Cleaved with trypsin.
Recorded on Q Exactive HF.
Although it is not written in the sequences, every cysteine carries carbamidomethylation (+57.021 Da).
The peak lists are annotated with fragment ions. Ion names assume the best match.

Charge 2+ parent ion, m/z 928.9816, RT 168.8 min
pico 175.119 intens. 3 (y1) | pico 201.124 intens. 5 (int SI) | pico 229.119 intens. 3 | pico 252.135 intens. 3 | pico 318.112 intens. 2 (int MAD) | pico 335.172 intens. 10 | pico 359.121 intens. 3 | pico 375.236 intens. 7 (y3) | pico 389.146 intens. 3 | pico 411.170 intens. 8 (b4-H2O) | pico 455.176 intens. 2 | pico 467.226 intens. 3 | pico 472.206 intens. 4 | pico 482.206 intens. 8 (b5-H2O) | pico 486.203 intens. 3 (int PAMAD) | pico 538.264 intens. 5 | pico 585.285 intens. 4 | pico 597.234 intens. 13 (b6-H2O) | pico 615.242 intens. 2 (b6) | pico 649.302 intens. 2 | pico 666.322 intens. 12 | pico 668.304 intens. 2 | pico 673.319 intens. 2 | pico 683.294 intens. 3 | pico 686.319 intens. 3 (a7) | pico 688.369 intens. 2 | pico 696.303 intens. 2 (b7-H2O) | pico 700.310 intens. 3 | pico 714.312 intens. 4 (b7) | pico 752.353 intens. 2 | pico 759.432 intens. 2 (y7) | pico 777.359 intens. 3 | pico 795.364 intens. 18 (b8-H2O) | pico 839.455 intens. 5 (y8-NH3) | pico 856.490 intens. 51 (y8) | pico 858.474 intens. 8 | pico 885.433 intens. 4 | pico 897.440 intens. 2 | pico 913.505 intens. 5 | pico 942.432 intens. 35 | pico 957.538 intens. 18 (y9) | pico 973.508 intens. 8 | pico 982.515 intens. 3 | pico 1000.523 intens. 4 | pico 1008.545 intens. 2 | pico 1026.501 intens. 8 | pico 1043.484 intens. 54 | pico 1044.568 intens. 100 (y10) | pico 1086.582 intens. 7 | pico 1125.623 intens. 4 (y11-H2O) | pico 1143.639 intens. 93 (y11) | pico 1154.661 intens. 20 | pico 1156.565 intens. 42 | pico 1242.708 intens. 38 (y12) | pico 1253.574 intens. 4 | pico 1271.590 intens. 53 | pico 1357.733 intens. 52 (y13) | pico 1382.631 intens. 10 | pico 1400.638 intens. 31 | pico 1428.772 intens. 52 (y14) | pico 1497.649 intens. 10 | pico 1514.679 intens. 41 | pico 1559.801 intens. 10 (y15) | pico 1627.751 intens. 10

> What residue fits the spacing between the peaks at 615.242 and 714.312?
They sit 99.070 apart, and that matches valine (V) (residue mass 99.068).

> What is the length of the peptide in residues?
18 residues.

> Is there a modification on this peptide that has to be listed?
No, there is none to report.

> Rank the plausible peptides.
EPAMADVVSTPGLVDSIR [99%]
Likely also present: DILNEDLTFEQAYER (2+), giving b2 229.119, y3 467.226, y4 538.264, b5 585.285, y5 666.322, y7 942.432, y8 1043.484, y9 1156.565, y10 1271.590, y11 1400.638, y12 1514.679, y13 1627.751